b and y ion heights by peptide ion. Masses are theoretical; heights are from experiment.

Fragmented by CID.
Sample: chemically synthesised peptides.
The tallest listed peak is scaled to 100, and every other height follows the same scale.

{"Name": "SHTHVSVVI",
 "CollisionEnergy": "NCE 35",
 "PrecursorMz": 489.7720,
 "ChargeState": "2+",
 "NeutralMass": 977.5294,
 "peakList": [[225.098, 1, "b2"], [231.170, 8, "y2"], [232.106, 1, "b4²⁺"], [281.640, 1, "b5²⁺"], [325.156, 1, "b6²⁺"], [326.146, 1, "b3"], [327.203, 1, "y6²⁺"], [330.239, 1, "y3"], [374.690, 16, "b7²⁺"], [417.271, 1, "y4"], [424.225, 100, "b8²⁺"], [446.256, 1, "y8²⁺"], [463.205, 1, "b4"], [516.339, 1, "y5"], [562.273, 3, "b5"], [649.305, 2, "b6"], [653.398, 1, "y6"], [748.374, 16, "b7"], [754.446, 2, "y7"], [847.442, 10, "b8"]]}

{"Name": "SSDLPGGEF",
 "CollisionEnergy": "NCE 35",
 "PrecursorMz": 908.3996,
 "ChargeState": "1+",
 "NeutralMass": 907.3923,
 "peakList": [[290.098, 1, "b3"], [295.129, 1, "y2"], [352.150, 1, "y3"], [403.182, 1, "b4"], [409.172, 1, "y4"], [500.235, 1, "b5"], [506.225, 100, "y5"], [557.257, 1, "b6"], [614.278, 2, "b7"], [619.309, 7, "y6"], [734.336, 2, "y7"], [743.321, 24, "b8"], [821.368, 1, "y8"]]}

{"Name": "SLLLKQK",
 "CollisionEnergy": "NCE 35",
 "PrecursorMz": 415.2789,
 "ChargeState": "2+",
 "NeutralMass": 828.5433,
 "peakList": [[147.113, 3, "y1"], [201.123, 37, "b2"], [275.171, 6, "y2"], [278.197, 1, "b5²⁺"], [314.207, 20, "b3"], [315.221, 48, "y5²⁺"], [342.226, 1, "b6²⁺"], [371.763, 10, "y6²⁺"], [403.266, 18, "y3"], [427.292, 4, "b4"], [516.350, 52, "y4"], [555.386, 2, "b5"], [629.434, 100, "y5"], [683.445, 8, "b6"], [742.519, 1, "y6"]]}

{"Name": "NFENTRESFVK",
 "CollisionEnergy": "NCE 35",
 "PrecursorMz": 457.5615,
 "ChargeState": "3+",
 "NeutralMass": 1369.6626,
 "peakList": [[147.113, 1, "y1"], [197.128, 1, "y3²⁺"], [240.644, 1, "y4²⁺"], [246.181, 1, "y2"], [262.119, 8, "b2"], [305.166, 1, "y5²⁺"], [381.680, 1, "b6²⁺"], [383.216, 1, "y6²⁺"], [391.161, 1, "b3"], [393.250, 1, "y3"], [433.740, 3, "y7²⁺"], [446.201, 78, "b7²⁺"], [480.282, 2, "y4"], [490.762, 9, "y8²⁺"], [505.204, 1, "b4"], [555.283, 100, "y9²⁺"], [563.252, 1, "b9²⁺"], [609.324, 4, "y5"], [612.786, 1, "b10²⁺"], [628.817, 19, "y10²⁺"], [762.353, 1, "b6"], [765.425, 1, "y6"], [978.428, 1, "b8"], [1109.559, 1, "y9"]]}

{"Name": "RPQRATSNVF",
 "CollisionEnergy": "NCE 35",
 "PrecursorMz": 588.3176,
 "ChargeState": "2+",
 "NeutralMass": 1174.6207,
 "peakList": [[254.161, 17, "b2"], [265.155, 4, "y2"], [305.183, 3, "b5²⁺"], [379.198, 3, "y3"], [382.220, 11, "b3"], [397.711, 5, "y7²⁺"], [399.222, 10, "b7²⁺"], [456.244, 50, "b8²⁺"], [466.230, 12, "y4"], [505.778, 100, "b9²⁺"], [510.267, 6, "y9²⁺"], [538.321, 17, "b4"], [567.277, 12, "y5"], [794.416, 9, "y7"], [922.474, 2, "y8"], [1010.549, 8, "b9"], [1019.527, 30, "y9"]]}

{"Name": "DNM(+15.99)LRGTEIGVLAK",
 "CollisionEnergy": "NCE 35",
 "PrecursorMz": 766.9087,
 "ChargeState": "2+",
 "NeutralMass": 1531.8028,
 "peakList": [[218.150, 1, "y2"], [230.077, 1, "b2"], [331.234, 12, "y3"], [365.229, 2, "y7²⁺"], [377.113, 2, "b3"], [430.302, 5, "y4"], [444.263, 86, "y9²⁺"], [467.208, 3, "b8²⁺"], [487.324, 11, "y5"], [490.197, 4, "b4"], [522.314, 2, "y10²⁺"], [552.261, 9, "b10²⁺"], [600.408, 18, "y6"], [601.795, 17, "b11²⁺"], [646.298, 9, "b5"], [652.374, 8, "y12²⁺"], [658.337, 6, "b12²⁺"], [693.856, 18, "b13²⁺"], [703.319, 15, "b6"], [709.395, 100, "y13²⁺"], [729.451, 8, "y7"], [804.367, 4, "b7"], [830.498, 2, "y8"], [887.520, 10, "y9"], [933.409, 13, "b8"], [1043.621, 2, "y10"], [1046.494, 12, "b9"], [1103.515, 9, "b10"], [1156.705, 2, "y11"], [1202.583, 21, "b11"], [1303.740, 1, "y12"], [1315.667, 17, "b12"], [1386.705, 18, "b13"]]}